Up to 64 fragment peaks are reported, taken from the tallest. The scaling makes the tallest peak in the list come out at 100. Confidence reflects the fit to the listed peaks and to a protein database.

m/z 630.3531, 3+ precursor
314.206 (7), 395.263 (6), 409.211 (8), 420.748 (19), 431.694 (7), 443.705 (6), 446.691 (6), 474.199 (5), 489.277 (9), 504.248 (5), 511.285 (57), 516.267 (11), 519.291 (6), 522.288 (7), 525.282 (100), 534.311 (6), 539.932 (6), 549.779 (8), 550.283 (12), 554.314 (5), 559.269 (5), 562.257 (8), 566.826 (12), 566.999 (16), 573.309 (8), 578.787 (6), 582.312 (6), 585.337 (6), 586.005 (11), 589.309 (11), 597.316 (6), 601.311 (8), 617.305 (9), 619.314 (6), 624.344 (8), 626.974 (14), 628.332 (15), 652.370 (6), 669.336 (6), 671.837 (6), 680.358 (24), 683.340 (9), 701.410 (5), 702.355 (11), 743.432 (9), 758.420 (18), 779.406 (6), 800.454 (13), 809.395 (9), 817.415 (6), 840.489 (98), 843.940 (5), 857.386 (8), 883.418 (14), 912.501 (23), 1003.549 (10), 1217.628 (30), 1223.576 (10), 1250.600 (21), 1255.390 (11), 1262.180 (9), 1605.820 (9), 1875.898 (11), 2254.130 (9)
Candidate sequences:
1. GQFRVIGPGHPIRALVGD, probability 90%
Mods: none; Intensity explained: 36%; Source protein: Myelin-oligodendrocyte glycoprotein (Cadr_000022171, A0A5N4CT17); Species: Camelus dromedarius; Precursor neutral mass: 1888.037 Da
Ion assignments:
- y8^2, 420.748
- y9^2, 489.277
- b10^2, 525.282
- p-H2O^3, 624.344
- b6, 701.410
- y7, 743.432
- b7, 758.420
- b15^2, 800.454
- y8, 840.489
- b9, 912.501

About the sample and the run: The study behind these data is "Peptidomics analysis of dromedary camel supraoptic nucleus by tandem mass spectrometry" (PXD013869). The sample under study is from Camelus dromedarius. Experimental condition: run type: fraction series; material: supraoptic nucleus; setting: winter; extract: aqueous 2,5-dihydroxybenzoic acid extract, C18 HPLC fraction. The peptides went into the measurement without being digested by a protease. Instrument | impact HD.